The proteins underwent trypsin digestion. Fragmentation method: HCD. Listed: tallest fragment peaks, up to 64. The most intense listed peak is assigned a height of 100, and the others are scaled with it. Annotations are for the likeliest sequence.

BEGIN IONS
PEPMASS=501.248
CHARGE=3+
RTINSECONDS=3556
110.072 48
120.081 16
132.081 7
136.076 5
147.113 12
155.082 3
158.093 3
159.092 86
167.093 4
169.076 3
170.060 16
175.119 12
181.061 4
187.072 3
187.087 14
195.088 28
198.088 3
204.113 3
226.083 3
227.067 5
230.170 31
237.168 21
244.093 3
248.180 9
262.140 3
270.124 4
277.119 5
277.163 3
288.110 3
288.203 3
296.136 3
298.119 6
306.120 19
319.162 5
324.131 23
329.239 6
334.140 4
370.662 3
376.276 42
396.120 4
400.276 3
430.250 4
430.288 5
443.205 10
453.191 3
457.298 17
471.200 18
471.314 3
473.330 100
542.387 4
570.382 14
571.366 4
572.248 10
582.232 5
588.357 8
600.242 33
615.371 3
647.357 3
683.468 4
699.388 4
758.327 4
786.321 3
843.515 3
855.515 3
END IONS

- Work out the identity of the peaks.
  [(376.28, "y1+ +K(tmt)"), (473.33, "y2+ +P"), (237.17, "y2++"), (588.36, "y3+ +D"), (195.09, "b2+ +HG"), (324.13, "b3+ +E"), (471.20, "b4+ +F"), (600.24, "b5+ +E"), (786.32, "b6+ +W"), (699.39, "y4-NH3+"), (306.12, "b3-H2O+"), (453.19, "b4-H2O+"), (582.23, "b5-H2O+"), (167.09, "a2+"), (296.14, "a3+"), (443.21, "a4+"), (572.25, "a5+"), (758.33, "a6+"), (187.07, "internal-GE"), (244.09, "internal-QD"), (277.12, "internal-EF"), (334.14, "internal-GEF"), (110.07, "Imm-H"), (120.08, "Imm-F"), (159.09, "Imm-W"), (230.17, "tag ion")]

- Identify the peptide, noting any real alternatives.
  HGEFEWQDPK(tmt) (0.99)

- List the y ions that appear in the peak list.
  y1, y2 and y3.

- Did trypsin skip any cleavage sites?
  None.

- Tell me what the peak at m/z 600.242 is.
  m/z 600.242: b5+, the first 5 residues (HGEFE), charge 1+.